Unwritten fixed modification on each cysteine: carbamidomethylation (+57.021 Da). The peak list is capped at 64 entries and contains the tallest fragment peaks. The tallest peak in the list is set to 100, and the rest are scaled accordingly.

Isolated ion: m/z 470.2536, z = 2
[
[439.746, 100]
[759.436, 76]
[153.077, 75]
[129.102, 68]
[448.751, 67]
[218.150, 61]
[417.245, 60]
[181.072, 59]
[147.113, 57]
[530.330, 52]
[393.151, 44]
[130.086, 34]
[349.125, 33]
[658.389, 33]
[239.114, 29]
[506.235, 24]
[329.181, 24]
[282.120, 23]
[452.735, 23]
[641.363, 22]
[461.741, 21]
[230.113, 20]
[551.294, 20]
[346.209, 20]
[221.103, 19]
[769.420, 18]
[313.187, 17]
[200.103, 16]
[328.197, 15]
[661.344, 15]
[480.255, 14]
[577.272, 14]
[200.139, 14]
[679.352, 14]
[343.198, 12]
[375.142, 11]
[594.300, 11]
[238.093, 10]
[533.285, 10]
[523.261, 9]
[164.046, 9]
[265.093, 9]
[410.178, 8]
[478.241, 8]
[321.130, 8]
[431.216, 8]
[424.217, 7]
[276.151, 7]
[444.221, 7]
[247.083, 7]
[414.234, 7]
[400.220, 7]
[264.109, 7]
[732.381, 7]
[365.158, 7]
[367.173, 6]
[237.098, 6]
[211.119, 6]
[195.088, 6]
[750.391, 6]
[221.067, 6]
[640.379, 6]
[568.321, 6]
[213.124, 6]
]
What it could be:
1) (carb)-HTQIAQAK (0.90)
Elemental formula: C39H66N14O13
Precursor neutral mass: 938.493 Da
Assignments:
mz,ion
129.102,y1-H2O
130.086,y1-NH3
147.113,y1
153.077,a1
181.072,b1
200.103,internal AQ
200.139,y2-H2O
218.150,y2
230.113,internal TQ
264.109,b2-H2O
282.120,b2
313.187,internal QIA
328.197,y3-H2O
329.181,y3-NH3
343.198,internal TQI
346.209,y3
393.151,b3-NH3
400.220,y4-NH3
410.178,b3
414.234,internal TQIA
417.245,y4
461.741,parent-NH3 2+
506.235,b4-NH3
523.261,b4
530.330,y5
577.272,b5-NH3
594.300,b5
641.363,y6-NH3
658.389,y6
759.436,y7

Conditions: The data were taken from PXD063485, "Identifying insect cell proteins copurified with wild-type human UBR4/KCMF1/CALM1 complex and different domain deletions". The sample comes from Trichoplusia ni. Human UBR4/KCMF1/CALM1 E4 ubiquitin ligase complexes (wild type and deletions of the KCMF1 ZZ-DZB domain, the UBR4 BS2 domain or the UBR4 UBL domain) were purified from insect cells. LC-MS identified insect proteins that copurify with the complexes, looking for proteins lost on domain deletion. Digests with three proteases were used to map the native N-termini of the copurified proteins. Each run is a combined search result covering several complex variants. The sample: strain: High Five cells; material: purified recombinant human UBR4/KCMF1/CALM1 complex with copurified insect proteins; extract: HisTrap affinity and size-exclusion purification. Proteolytic enzyme: trypsin. These are HCD spectra acquired on Orbitrap Exploris 480.